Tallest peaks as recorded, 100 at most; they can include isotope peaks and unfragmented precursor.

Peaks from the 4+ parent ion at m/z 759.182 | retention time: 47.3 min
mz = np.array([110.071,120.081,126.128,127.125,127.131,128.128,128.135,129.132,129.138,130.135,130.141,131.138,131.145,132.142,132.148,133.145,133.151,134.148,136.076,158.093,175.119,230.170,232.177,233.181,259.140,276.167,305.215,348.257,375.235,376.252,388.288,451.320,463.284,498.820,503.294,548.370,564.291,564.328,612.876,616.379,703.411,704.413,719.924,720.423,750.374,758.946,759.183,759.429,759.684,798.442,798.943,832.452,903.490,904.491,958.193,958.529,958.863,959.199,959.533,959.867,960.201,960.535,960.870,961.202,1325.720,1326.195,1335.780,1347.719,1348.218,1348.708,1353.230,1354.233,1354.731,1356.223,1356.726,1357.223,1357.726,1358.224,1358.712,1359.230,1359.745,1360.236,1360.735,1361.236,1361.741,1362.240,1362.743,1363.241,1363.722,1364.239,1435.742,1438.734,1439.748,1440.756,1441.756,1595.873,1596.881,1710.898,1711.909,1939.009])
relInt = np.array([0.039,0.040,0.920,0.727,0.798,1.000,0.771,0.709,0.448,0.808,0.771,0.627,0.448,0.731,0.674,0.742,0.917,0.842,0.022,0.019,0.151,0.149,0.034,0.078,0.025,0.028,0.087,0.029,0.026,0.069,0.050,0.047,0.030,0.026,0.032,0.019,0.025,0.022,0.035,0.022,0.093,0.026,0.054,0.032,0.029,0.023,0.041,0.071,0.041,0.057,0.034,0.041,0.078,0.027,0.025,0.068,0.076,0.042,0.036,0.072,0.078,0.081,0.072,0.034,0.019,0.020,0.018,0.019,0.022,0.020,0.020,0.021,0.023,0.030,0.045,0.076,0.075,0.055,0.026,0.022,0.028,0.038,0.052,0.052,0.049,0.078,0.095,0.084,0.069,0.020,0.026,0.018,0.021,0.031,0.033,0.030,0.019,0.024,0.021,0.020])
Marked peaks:
m/z 175.12: y1 +R
m/z 276.17: y2 +T
m/z 375.24: y3 +V
m/z 503.29: y4 +Q
m/z 616.38: y5 +L
m/z 703.41: y6 +S
m/z 832.45: y7 +E
m/z 903.49: y8 +A
m/z 1335.78: y9 +K[+304.2071]
m/z 1595.87: y11 +ME
m/z 798.44: y11++
m/z 1710.90: y12 +D
m/z 1939.01: y14 +EV
m/z 376.25: b1 +[+304.2071]-A
m/z 463.28: b2 +S
m/z 564.33: b3 +T
m/z 498.82: b4++ +K[+304.2071]
m/z 612.88: b6++ +VE
m/z 719.92: b8++ +VD
m/z 158.09: y1-NH3
m/z 259.14: y2-NH3
m/z 348.26: a1
m/z 759.18: precursor++++
m/z 720.42: int K[+304.2071]AES
m/z 305.22: whole tag
m/z 126.13: reporter ion
m/z 127.13: reporter ion
m/z 127.13: reporter ion
m/z 128.13: reporter ion
m/z 128.14: reporter ion
m/z 129.13: reporter ion
m/z 129.14: reporter ion
m/z 130.14: reporter ion
m/z 130.14: reporter ion
m/z 131.14: reporter ion
m/z 131.15: reporter ion
m/z 132.14: reporter ion
m/z 132.15: reporter ion
m/z 133.15: reporter ion
m/z 133.15: reporter ion
m/z 134.15: reporter ion
m/z 704.41: y6 isotope
m/z 759.43: precursor++++ isotope
m/z 759.68: precursor++++ 2nd isotope
m/z 798.94: y11++ isotope
m/z 904.49: y8 isotope
m/z 1596.88: y11 isotope
m/z 1711.91: y12 isotope
Proposed peptide: [+304.2071]-ASTK[+304.2071]VEVDMEK[+304.2071]AESLQVTR, 0.99
Molecular formula: C112[13C]21H228N28[15N]6O42S | Calculated monoisotopic mass: 3032.6998 Da | Explained intensity: 85% | Backbone bonds with an ion: 17 of 18 | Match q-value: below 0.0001 | From protein: Vesicle-fusing ATPase (NSF, P46459) | Location: 459-477 | Protein's organism: Homo sapiens | Observed mass: 3032.699 Da | Residues the ladder does not order: M9-E10

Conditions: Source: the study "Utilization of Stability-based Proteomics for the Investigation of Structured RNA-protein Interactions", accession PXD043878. The sample derives from Homo sapiens. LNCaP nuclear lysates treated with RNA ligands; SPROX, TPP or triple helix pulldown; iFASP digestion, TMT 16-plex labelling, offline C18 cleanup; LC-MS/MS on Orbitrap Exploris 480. Recorded for this sample: strain: LNCaP; material: nuclear lysate. Digestion of the proteins employed trypsin. Spectra were acquired by HCD fragmentation; the instrument was Orbitrap Exploris 480.